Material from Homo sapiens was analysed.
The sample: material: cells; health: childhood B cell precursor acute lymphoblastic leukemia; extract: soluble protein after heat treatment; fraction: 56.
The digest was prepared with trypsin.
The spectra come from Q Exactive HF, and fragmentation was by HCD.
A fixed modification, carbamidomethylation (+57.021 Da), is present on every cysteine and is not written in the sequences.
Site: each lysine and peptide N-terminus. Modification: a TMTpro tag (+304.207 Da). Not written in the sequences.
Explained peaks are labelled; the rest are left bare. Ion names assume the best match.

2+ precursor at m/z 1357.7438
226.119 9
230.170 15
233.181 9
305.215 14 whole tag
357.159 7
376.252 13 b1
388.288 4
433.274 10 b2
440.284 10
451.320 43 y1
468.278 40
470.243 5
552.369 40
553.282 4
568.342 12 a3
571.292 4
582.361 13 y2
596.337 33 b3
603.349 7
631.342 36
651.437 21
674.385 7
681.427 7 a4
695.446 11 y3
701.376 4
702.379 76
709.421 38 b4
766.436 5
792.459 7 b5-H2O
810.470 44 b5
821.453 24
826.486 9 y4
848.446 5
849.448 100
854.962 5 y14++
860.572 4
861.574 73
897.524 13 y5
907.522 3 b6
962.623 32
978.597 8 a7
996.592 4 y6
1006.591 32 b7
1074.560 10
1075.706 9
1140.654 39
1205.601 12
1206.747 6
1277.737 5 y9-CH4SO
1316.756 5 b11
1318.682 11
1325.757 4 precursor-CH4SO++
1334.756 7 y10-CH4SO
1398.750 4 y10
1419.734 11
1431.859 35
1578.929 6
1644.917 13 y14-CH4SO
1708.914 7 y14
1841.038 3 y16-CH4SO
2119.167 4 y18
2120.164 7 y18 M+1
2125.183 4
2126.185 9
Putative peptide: AGYITPVPGGVGPM(ox)TVAMLMK
ID confidence: 90%
Close rivals: n/a
Monoisotopic mass: 2713.4866 Da
Mass error: -5.0 ppm
Matched intensity: 35%
Backbone bonds with an ion: 14 of 20
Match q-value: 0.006
Protein: Bifunctional methylenetetrahydrofolate dehydrogenase/cyclohydrolase, mitochondrial (MTHFD2, P13995)
Residues whose order the peaks leave open: P8-V11, G12-T15